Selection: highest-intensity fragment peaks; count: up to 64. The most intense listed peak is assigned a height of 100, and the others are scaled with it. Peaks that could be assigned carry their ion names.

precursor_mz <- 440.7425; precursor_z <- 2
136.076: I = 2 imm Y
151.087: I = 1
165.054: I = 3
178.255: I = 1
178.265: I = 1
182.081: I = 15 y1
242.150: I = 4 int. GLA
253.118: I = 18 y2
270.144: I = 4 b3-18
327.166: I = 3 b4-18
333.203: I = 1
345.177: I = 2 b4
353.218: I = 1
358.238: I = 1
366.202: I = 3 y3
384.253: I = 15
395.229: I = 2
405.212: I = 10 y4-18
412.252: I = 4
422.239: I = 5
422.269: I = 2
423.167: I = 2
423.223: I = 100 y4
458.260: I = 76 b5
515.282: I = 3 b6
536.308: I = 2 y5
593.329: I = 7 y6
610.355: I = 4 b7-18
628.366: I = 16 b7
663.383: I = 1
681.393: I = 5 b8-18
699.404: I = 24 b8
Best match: SSLGLGLAY, 0.99
Mods: none
Calculated monoisotopic mass: 879.4702 Da
Mass error: +0.3 ppm
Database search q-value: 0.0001
From protein: Alpha-internexin (INA, Q16352)
Protein positions: 58-66
Protein's organism: Homo sapiens
Order taken from the database: S1-L3

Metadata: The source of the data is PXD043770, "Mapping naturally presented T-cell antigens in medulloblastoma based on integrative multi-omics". The sample material stems from Homo sapiens. Immunopeptidomics atlas of medulloblastoma: HLA class I and class II peptides were immunoprecipitated from tumors of patients and sequenced by LC-MS/MS to find tumor-associated antigens, compared against a benign immunopeptidome database and integrated with transcriptomic and epigenetic data. Each tumor gives HLA class I and, for some, class II eluates, often with repeated injections. Digestion protocol: none (no protease). Mass spectrometer Orbitrap Fusion Lumos, fragmentation CID.